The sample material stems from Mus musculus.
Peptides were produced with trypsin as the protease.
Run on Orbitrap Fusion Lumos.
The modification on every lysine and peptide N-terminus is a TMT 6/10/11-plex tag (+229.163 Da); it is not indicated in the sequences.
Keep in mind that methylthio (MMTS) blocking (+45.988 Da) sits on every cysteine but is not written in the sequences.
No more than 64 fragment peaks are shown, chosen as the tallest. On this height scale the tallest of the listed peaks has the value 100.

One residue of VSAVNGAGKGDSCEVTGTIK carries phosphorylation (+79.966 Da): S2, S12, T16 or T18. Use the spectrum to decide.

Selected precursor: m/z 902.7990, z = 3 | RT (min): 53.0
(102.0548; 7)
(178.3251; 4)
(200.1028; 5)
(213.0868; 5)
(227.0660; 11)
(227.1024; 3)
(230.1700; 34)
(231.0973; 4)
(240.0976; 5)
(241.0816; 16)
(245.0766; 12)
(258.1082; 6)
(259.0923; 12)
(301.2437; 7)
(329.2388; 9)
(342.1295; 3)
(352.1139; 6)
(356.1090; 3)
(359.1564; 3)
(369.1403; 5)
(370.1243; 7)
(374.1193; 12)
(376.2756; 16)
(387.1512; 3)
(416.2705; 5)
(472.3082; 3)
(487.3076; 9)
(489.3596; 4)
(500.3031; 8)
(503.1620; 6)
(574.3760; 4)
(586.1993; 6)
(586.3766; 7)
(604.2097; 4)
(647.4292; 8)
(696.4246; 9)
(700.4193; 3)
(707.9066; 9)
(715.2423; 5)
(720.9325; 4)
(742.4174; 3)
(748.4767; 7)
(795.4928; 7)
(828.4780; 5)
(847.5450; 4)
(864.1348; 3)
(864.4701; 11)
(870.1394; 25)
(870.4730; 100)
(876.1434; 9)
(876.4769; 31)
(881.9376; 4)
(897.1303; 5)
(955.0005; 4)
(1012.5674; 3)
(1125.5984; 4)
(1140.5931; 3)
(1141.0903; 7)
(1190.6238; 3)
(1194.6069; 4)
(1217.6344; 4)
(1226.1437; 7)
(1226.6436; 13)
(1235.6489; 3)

Checked against y5 at 748.4767 and y6 at 847.5450: S12 fits, no fit for T16. Looking at y4 at 647.4292, y5 at 748.4767 and y6 at 847.5450, the match is with S12, not with T18. There is a fit between b3 at 487.3076, b4 at 586.3766 and b11²⁺ at 707.9066 and S12, and none between b3 at 487.3076, b4 at 586.3766 and b11²⁺ at 707.9066 and S2. Answer: S12 (VSAVNGAGKGDS[Phospho]CEVTGTIK).

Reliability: 99%
Assigned peaks: whole tag (230.17), parent-H3PO4³⁺ (870.14), y1 (376.28), b11²⁺ (707.91), b1 (329.24), b3 (487.31), y4 (647.43), y5 (748.48), b4 (586.38), a1 (301.24), imm. E (102.05), y19-H3PO4²⁺ M+1 (1141.09), parent-NH3³⁺ (897.13), b2 (416.27), b7 (828.48), y15-H3PO4²⁺ (955.00), y9-H3PO4 (1194.61), y2 (489.36), y6 (847.55), b5 (700.42), b12-H3PO4²⁺ (742.42), internal GKG (472.31), y19-H3PO4²⁺ (1140.59)